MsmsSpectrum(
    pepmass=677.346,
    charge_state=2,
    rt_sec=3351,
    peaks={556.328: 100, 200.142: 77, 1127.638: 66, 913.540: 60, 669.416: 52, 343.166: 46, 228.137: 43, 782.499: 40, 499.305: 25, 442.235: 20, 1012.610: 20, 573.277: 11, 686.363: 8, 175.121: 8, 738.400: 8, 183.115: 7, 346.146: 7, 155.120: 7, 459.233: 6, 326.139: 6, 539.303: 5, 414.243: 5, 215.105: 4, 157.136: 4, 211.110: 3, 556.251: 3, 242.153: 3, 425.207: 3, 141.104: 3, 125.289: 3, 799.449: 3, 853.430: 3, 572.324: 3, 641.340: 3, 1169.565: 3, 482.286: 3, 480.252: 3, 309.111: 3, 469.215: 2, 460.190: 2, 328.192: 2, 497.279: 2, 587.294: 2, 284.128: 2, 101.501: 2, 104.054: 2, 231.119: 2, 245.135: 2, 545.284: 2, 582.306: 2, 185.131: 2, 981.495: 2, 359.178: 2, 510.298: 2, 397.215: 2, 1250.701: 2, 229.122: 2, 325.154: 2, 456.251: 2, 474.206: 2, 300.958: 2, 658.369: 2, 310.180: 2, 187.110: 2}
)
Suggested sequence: ALGMQDPFAFTR - 0.90
Modified residues: none | Formula: C61H92N16O17S | Bonds covered: 7 of 11 | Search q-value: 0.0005 | Protein match: ABC transporter ATP-binding protein (RAK27_03775, A0AAW9K027) | Order taken from the database: A1-L2, F8-T11
Ion assignments: 104.05 -> immonium M; 157.14 -> a2; 175.12 -> y1; 185.13 -> b2; 242.15 -> b3; 641.34 -> y5; 738.40 -> y6; 853.43 -> y7; 981.50 -> y8; 1169.57 -> y10
Probably co-isolated: NIDVMLLGPQVR, 2+, precursor 677.88. Ions: 228.14 -> b2; 343.17 -> b3; 442.24 -> b4; 499.31 -> y4; 556.33 -> y5; 573.28 -> b5; 669.42 -> y6; 686.36 -> b6; 782.50 -> y7; 799.45 -> b7; 913.54 -> y8; 1012.61 -> y9; 1127.64 -> y10

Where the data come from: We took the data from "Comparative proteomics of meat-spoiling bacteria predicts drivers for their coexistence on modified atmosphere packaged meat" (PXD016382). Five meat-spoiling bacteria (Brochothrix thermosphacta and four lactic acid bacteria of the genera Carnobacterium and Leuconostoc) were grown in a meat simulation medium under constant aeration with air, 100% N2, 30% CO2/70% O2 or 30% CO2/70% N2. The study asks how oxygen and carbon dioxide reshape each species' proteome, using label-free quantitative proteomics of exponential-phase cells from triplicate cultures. Conditions of this sample: material: bacterial cells; medium: meat simulation medium; time: exponential growth phase. Digestion was done with trypsin. Tandem mass spectra were obtained on Q Exactive HF-X by means of HCD fragmentation.